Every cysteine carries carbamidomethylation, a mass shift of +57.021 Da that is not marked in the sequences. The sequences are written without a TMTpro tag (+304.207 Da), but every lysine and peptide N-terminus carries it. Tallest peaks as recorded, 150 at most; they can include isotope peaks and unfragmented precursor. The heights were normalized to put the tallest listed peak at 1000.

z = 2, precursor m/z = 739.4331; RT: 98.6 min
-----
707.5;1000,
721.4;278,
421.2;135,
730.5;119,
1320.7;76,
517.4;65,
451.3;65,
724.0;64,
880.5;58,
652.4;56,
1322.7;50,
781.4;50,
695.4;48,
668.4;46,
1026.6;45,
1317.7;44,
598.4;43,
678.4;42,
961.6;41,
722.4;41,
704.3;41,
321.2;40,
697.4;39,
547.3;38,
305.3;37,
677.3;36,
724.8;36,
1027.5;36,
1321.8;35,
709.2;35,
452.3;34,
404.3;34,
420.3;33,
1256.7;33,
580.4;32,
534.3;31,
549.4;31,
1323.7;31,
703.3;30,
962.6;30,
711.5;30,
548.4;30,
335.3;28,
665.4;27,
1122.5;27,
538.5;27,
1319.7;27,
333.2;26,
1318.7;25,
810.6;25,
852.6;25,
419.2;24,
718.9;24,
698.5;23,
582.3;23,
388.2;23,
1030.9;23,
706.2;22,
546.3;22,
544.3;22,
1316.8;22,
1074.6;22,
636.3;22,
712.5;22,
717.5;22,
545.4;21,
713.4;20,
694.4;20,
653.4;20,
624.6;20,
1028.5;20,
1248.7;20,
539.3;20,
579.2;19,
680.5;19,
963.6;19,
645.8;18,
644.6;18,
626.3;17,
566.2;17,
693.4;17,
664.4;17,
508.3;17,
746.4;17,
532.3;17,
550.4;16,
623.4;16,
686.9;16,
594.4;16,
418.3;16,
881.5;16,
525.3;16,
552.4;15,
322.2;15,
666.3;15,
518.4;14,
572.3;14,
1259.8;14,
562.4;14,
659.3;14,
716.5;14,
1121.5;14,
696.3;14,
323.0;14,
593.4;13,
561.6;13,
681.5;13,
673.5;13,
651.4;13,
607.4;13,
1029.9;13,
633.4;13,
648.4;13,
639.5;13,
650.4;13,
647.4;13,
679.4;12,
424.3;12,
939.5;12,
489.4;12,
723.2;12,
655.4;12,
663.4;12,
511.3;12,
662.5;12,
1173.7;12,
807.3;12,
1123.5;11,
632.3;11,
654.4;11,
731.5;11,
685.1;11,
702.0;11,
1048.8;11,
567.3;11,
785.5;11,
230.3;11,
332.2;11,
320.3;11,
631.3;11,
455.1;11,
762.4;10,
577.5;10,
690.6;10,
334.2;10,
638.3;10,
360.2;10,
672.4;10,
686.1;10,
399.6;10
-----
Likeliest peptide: FSELVM[Oxidation]K, good, 90%
Modified residues: oxidation on M6; Molecular formula: C55[13C]14H114N10[15N]4O18S; Matched intensity: 11%; Bonds covered: 5 of 6; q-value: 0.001; Organism: Homo sapiens; Order not shown by the fragments: S2-E3
Fragment matches: 730.5 = p-H2O 2+, 451.3 = y1, 880.5 = b5, 781.4 = b4, 668.4 = b3, 1026.6 = y6, 598.4 = y2, 697.4 = y3, 580.4 = y2-H2O, 810.6 = y4, 881.5 = b5 13C

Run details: Sampled organism(s): Homo sapiens. Sample details: strain: HEK293; material: streptavidin pulldown of cell lysate; extract: biotinylated proteins (BASU proximity labelling, streptavidin enrichment); mixed conditions: ZIKV sfRNA-BoxB or control RNA motif, Zika virus or mock infection. Enzyme used for proteolysis: trypsin. Spectra were acquired by CID fragmentation; the instrument was Q Exactive HF. MS2 resolution: low (0.5 m/z tolerance).